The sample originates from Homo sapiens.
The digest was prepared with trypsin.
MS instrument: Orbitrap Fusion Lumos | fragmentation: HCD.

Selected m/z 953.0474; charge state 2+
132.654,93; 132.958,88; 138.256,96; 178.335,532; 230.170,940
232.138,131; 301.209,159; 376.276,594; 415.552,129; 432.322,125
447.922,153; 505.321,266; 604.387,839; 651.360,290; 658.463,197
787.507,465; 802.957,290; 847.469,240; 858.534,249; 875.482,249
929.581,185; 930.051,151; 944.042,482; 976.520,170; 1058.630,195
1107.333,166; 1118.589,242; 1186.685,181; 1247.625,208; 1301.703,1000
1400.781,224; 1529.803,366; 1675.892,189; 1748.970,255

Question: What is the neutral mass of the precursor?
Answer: 1904.080 Da, from (m/z − 1.00728) × 2.

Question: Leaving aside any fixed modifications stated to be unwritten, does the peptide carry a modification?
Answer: Yes. Reportable: a TMT 6/10/11-plex tag on the N-terminus, a TMT 6/10/11-plex tag on K2 and a TMT 6/10/11-plex tag on K11.

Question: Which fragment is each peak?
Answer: {"y(1)": 376.276, "y(2)": 505.321, "y(3)": 604.387, "y(5)": 847.469, "y(6)": 976.520, "y(8)": 1118.589, "y(9)": 1247.625, "y(10)(2+)": 802.957, "b(1)": 301.209, "b(2)": 658.463, "b(3)": 787.507, "b(4)": 858.534, "b(5)": 929.581, "b(6)": 1058.630, "b(7)": 1186.685, "b(8)": 1301.703, "b(8)(2+)": 651.360, "b(9)": 1400.781, "b(10)": 1529.803, "parent-H2O(2+)": 944.042, "whole tag": 230.170}

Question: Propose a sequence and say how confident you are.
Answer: [TMT6plex]-AK[TMT6plex]EAAEQDVEK[TMT6plex]
Confidence: confident, 99%

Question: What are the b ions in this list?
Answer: b1, b2, b3, b4, b5, b6, b7, b8, b9 and b10.

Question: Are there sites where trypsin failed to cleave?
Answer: Yes, 1; the enzyme did not cut after K2.

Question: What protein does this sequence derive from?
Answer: Large ribosomal subunit protein eL13 (RPL13, P26373), residues 199 to 209.

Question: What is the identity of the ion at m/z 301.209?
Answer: Ion: b(1). m/z: 301.209. Corresponds to the first residue (A), charge 1+.